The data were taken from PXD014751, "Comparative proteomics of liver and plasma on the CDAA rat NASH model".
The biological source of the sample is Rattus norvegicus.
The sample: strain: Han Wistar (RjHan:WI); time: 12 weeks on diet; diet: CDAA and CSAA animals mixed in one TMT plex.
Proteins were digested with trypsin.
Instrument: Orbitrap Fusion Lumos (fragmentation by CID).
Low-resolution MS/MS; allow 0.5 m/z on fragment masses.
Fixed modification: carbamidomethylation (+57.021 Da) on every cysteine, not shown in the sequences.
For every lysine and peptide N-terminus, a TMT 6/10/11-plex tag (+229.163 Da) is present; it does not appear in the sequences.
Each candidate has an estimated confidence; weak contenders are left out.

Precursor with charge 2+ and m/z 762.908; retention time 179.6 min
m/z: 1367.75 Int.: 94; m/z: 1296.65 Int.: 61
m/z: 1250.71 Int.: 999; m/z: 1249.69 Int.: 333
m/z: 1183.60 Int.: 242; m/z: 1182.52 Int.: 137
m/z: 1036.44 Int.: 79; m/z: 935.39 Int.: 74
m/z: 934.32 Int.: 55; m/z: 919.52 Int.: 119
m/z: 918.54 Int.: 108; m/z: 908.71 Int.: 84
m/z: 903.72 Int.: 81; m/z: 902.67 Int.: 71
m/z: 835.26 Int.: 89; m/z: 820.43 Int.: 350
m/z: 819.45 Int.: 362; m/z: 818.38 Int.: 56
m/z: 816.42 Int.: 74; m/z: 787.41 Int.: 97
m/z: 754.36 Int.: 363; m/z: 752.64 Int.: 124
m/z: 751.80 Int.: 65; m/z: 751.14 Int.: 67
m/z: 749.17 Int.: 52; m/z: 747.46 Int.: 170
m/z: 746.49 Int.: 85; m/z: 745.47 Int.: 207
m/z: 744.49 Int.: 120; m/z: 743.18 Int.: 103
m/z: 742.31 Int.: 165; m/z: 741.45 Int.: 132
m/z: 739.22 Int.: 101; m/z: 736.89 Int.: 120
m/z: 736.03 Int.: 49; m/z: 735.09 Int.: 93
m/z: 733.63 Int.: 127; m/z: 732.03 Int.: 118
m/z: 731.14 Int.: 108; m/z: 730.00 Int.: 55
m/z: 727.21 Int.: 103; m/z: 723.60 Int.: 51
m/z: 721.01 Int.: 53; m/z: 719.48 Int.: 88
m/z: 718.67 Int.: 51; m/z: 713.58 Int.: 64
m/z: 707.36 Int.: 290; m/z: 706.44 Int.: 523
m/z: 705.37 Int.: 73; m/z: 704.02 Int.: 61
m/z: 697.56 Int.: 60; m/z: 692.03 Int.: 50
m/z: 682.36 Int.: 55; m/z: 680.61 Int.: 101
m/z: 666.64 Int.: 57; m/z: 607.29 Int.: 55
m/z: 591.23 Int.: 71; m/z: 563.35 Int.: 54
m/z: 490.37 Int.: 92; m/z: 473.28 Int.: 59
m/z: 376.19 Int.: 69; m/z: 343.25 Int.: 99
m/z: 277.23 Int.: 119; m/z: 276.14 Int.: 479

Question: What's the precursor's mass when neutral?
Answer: The value is 1523.801 Da, the product of (m/z − 1.00728) and 2.

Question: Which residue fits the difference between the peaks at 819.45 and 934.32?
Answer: The separation is 114.87, consistent with aspartate (D) at residue mass 115.03.

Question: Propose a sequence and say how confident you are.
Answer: IFTDLVSEDTR, 99%

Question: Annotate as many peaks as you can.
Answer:
m/z 276.14: y2+
m/z 343.25: b1+
m/z 473.28: b2-NH3+
m/z 490.37: b2+
m/z 563.35: a3+
m/z 607.29: y5+
m/z 706.44: b4+ or y6+
m/z 754.36: parent-H2O++
m/z 819.45: y7+
m/z 918.54: b6+
m/z 934.32: y8+
m/z 1182.52: y10+
m/z 1249.69: b9+

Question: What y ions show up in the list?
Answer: y2, y5, y7, y8 and y10.

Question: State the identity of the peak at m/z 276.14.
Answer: At m/z 276.14: y2+, corresponding to the last 2 residues (TR), charge 1+.

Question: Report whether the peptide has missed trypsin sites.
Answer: None were missed.